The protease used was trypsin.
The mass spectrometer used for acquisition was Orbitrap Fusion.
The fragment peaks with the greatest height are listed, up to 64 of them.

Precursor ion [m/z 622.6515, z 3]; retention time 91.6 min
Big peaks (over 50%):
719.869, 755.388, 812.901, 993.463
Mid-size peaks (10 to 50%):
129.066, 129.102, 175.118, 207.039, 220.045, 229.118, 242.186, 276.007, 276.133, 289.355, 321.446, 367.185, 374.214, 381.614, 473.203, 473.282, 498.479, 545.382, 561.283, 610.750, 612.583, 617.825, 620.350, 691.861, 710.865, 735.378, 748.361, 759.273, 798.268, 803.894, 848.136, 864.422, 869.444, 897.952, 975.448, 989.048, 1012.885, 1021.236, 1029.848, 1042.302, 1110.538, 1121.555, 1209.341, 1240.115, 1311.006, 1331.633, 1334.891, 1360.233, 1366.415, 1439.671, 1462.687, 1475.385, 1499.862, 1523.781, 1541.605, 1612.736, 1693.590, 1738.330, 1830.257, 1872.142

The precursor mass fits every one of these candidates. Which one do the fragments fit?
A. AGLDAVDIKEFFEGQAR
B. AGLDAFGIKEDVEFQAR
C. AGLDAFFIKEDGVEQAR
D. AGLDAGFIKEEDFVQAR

Candidate D: AGLDAGFIKEEDFVQAR.

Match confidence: 0.99
Fragment ions: 175.12 y1, 374.21 y3, 473.28 y4, 620.35 y5, 735.38 y6, 864.42 y7, 993.46 y8, 1121.56 y9, 561.28 y9++, 617.83 y10++, 719.87 y12++, 755.39 y13++, 812.90 y14++, 869.44 y15++, 897.95 y16++, 129.07 b2, 975.45 y8-H2O, 710.87 y12-H2O++, 803.89 y14-H2O++, 229.12 LD internal, 242.19 IK internal, 276.13 AGF internal